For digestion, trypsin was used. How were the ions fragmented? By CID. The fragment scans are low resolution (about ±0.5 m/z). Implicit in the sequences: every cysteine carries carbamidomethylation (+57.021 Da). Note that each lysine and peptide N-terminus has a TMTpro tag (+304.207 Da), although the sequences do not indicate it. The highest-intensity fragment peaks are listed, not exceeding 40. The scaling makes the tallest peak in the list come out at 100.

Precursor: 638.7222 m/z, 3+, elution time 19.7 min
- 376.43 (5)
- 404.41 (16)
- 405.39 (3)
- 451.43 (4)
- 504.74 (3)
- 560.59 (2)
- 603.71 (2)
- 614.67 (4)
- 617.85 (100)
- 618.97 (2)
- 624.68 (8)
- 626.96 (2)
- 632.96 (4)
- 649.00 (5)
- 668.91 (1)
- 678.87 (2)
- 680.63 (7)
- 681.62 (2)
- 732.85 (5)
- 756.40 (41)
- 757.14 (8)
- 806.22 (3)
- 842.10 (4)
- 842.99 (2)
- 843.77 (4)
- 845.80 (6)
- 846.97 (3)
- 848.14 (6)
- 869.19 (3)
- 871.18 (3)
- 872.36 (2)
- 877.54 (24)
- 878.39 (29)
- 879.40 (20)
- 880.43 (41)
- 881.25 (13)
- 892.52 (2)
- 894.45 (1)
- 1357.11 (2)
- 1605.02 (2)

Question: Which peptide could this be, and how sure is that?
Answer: VPGEKDTQK
Estimated confidence: 0.98

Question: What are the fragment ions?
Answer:
ion	m/z
a1	376.43
b1	404.41
b1 M+1	405.39
y1	451.43
y8 3+	504.74
y5 2+	614.67
b6 2+	617.85
parent-H2O 3+	632.96
y3	680.63
y3 M+1	681.62
b8 2+	732.85
y8 2+	756.40

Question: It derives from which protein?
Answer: tRNA (guanine(26)-N(2))-dimethyltransferase (TRMT1, Q9NXH9), residues 106 to 114.

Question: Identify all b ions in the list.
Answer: b1, b6 and b8.